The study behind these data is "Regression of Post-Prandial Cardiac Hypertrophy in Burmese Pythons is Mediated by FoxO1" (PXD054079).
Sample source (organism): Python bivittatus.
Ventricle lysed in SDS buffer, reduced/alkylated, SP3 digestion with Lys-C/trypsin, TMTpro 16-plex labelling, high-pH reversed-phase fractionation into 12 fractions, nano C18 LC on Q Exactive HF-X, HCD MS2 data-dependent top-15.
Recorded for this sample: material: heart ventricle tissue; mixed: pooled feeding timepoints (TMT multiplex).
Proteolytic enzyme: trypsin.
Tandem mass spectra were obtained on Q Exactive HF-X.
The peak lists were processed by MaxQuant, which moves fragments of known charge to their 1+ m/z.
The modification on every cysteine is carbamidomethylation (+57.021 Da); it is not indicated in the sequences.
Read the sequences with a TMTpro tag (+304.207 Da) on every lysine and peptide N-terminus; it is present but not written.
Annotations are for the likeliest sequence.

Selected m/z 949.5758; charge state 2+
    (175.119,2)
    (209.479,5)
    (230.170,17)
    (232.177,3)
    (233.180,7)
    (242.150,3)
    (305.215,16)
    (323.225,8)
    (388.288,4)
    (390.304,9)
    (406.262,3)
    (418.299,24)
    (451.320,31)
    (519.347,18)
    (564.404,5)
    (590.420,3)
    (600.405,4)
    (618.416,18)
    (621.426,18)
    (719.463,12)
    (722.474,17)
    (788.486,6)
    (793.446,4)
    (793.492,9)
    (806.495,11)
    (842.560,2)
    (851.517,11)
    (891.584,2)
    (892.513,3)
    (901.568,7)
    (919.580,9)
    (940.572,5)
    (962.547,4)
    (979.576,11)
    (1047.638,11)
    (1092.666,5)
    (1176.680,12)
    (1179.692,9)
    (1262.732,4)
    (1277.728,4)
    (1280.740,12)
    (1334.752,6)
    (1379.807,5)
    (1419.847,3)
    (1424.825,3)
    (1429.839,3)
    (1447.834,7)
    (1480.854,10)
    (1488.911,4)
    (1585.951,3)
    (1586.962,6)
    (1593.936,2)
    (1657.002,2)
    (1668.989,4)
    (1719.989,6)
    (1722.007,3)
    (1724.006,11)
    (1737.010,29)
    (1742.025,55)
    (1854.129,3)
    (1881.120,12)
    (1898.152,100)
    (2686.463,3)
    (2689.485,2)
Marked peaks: y1 451.320, y2 564.404, y3 621.426, y4 722.474, y5 851.517, y6 979.576, y7 1092.666, y8 1179.692, y9 1280.740, y10 1379.807, y11 1480.854, b1 418.299, b2 519.347, b3 618.416, b4 719.463, b5 806.495, b6 919.580, b7 1047.638, b8 1176.680, b9 1277.728, b10 1334.752, b11 1447.834, y6-NH3 962.547, y9-H2O 1262.732, b3-H2O 600.405, b5-H2O 788.486, b6-H2O 901.568, a1 390.304, a3 590.420, a6 891.584, a11 1419.847, precursor-H2O++ 940.572, precursor 1898.152, internal LQ 242.150, whole tag 305.215
Sequence: LTVTSLQETGLK - 0.99
Calculated mass: 1897.1381 Da | Precursor error: -0.6 ppm | Intensity explained: 66% | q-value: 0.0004 | Protein match: Filamin-C (FLNC, A0A9F5IMK9) | Protein's organism: Python bivittatus